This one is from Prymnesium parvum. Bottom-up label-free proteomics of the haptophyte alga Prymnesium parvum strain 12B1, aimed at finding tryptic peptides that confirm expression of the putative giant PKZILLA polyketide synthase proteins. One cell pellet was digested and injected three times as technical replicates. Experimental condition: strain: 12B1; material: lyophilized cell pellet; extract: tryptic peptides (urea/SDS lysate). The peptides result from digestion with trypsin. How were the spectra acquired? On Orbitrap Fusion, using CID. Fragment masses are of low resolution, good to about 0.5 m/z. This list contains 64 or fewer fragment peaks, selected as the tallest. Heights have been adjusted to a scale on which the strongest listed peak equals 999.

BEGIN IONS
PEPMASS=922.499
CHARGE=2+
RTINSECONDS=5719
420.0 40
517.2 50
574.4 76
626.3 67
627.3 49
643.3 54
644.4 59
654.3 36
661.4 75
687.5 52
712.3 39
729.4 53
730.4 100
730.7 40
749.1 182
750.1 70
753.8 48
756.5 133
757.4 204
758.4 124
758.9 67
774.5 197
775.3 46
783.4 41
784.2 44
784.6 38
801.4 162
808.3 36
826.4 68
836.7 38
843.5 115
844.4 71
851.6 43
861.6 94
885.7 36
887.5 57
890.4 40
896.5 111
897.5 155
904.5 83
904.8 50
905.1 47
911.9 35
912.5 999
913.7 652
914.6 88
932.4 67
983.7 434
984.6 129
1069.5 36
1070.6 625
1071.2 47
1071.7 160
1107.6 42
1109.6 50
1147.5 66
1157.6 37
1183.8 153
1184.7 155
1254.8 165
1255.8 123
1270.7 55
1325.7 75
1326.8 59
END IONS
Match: FNGSLAALSAPQLGSAAIR
Posterior probability: 99%
Backbone bonds with an ion: 8 of 18 | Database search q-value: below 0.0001 | Protein match: acetyl-CoA C-acetyltransferase (AB1Y20_003737, A0AB34J7T2) | Protein positions: 16-34 | Species: Prymnesium parvum | Neutral mass: 1842.983 Da
Fragment annotation:
- y5, 517.2
- y6, 574.4
- b7-H2O, 643.3
- b7-NH3, 644.4
- b7, 661.4
- y7, 687.5
- b8-H2O, 756.5
- b8-NH3, 757.4
- b8-NH3 M+1, 758.4
- b8, 774.5
- b8 M+1, 775.3
- b9-H2O, 843.5
- b9, 861.6
- y9, 912.5
- b10, 932.4
- y10, 983.7
- y10 M+1, 984.6
- y11, 1070.6
- b12, 1157.6
- y12, 1183.8
- y13, 1254.8
- y13 M+1, 1255.8
- b13, 1270.7